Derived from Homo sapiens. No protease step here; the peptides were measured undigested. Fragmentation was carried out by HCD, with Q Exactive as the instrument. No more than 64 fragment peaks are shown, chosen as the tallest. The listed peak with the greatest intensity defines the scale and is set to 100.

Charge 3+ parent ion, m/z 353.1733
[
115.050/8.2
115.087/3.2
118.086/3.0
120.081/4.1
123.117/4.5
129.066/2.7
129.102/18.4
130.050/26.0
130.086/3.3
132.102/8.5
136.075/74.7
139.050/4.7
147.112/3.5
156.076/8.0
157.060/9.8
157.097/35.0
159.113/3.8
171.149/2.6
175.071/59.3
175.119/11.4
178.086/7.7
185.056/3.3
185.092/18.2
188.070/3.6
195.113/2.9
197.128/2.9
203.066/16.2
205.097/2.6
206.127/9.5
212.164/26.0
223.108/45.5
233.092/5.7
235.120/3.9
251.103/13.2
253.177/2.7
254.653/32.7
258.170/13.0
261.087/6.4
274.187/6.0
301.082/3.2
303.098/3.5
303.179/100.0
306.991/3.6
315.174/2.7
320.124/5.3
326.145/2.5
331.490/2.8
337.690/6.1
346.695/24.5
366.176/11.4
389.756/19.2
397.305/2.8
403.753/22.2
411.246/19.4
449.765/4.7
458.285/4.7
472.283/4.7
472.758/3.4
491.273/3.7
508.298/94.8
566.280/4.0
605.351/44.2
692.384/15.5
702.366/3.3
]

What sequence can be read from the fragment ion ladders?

Precursor at m/z 353.1733 and 3+, hence neutral mass 1056.498 Da.

Beginning at water plus a proton (19.018), read the y ions from the C-terminus:
y1 175.119: +156.101 = R
y2 274.187: +99.068 = V
y3 411.246: +137.059 = H
y4 508.298: +97.052 = P
y5 605.351: +97.053 = P
y6 692.384: +87.033 = S
Last y ion to whole peptide (MH+): 365.12 = an unassigned stretch

What the steps support is [365.12]SPPHVR; they leave the rest open.

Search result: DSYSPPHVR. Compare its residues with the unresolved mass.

Gap 365.12 -> DSY (365.122)
Peptide mass: 1056.499 Da (calculated).

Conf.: high, 99%
Annotated peaks: 303.179 y5++, 508.298 y4, 136.075 imm Y, 175.071 a2, 223.108 internal SY-CO, 605.351 y5, 157.097 internal SP-CO, 254.653 y4++, 346.695 y6++, 411.246 y3, 185.092 internal SP, 203.066 b2, 692.384 y6, 251.103 internal SY, 175.119 y1, 206.127 y3++, 337.690 y6-H2O++, 274.187 y2, 233.092 internal SY-H2O, 235.120 internal PH, 491.273 y4-NH3, 185.056 b2-H2O, 195.113 internal PP